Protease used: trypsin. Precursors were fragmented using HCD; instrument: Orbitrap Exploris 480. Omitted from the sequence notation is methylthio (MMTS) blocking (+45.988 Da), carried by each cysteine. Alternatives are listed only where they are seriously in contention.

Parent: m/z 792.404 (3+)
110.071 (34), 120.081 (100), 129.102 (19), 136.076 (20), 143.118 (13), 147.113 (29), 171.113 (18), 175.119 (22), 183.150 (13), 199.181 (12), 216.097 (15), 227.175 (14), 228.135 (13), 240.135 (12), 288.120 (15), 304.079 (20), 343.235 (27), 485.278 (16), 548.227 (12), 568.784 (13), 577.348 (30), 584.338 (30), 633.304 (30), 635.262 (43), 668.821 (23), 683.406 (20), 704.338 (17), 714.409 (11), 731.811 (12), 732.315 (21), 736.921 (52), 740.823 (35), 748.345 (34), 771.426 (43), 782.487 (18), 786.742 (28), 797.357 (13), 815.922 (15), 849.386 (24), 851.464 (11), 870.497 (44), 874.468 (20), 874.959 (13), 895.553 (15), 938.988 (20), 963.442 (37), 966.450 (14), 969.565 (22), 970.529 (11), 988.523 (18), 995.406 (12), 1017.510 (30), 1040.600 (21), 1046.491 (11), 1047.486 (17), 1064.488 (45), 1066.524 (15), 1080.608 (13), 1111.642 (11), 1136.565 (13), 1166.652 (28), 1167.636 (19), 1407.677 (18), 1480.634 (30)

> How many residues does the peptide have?
Residue count: 22.

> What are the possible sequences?
VASVQVVVIPCGITNTLSEEDR
Conf.: near certain
Not ruled out: none close

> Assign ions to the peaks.
1064.488,y9
635.262,y5
963.442,y8
740.823,y13^2+
748.345,y6
1480.634,y13
584.338,b6
786.742,parent-NH3^3+
849.386,y7
175.119,y1
732.315,y13-NH3^2+
304.079,PCG internal
683.406,b7
782.487,b8
171.113,b2
485.278,b5
895.553,b9
143.118,a2
797.357,y14^2+
548.227,y4
731.811,y13-H2O^2+
240.135,b3-H2O
1046.491,y9-H2O

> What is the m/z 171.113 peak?
The m/z 171.113 peak is b2, meaning the first 2 residues (VA), charge 1+.

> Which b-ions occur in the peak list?
b2, b5, b6, b7, b8 and b9.

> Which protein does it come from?
Bifunctional glutamate/proline--tRNA ligase (Eprs1, A0A8I6GJ92), residues 1306 to 1327; it is shared, with other genes numbering 1.